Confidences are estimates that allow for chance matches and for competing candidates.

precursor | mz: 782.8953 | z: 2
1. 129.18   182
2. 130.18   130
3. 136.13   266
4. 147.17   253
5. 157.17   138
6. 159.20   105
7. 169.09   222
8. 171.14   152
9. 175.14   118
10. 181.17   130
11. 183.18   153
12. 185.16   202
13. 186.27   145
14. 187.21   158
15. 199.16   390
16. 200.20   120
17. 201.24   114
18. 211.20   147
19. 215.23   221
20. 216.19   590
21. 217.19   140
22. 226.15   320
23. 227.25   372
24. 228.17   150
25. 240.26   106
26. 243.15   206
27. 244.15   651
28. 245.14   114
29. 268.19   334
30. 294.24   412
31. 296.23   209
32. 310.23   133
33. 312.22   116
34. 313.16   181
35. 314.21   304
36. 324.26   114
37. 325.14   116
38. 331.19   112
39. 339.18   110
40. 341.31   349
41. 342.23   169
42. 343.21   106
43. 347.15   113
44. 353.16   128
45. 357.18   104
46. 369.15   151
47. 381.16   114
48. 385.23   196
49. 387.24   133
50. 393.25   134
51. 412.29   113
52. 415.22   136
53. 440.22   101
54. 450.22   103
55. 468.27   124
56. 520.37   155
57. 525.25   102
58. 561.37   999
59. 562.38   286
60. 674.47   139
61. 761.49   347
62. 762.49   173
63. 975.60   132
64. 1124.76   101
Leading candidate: NESSGDTISLPAVFK
Est. probability: 0.99
Modified residues: none
Chemical formula: C68H109N17O25
Precursor error: -1.3 ppm
Intensity explained: 41%
Bonds covered: 9 of 14
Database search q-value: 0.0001
Source protein: 60S ribosomal protein L4 (LOC408526, A0A7M7MUI0)
Protein positions: 17-31
Organism: Apis mellifera
Marked peaks: y5+ = 561.37 | b2+ = 244.15 | a2+ = 216.19 | y2+ = 294.24 | y7+ = 761.49 | b2-H2O+ = 226.15 | b3-NH3+ = 314.21 | y5+ isotope = 562.38 | y1+ = 147.17 | y1-H2O+ = 129.18 | b3-H2O+ = 313.16 | y7+ isotope = 762.49 | y6+ = 674.47 | y3+ = 393.25 | y9+ = 975.60 | b3+ = 331.19

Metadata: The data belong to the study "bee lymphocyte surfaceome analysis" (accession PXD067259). Species of origin: Apis mellifera. Sample conditions: material: hemocytes; extract: cell-surface tryptic shaving peptides. Proteins were cut into peptides with trypsin. MS2 spectra: HCD, acquired on Orbitrap Exploris 240. Low-resolution MS/MS; allow 0.5 m/z on fragment masses.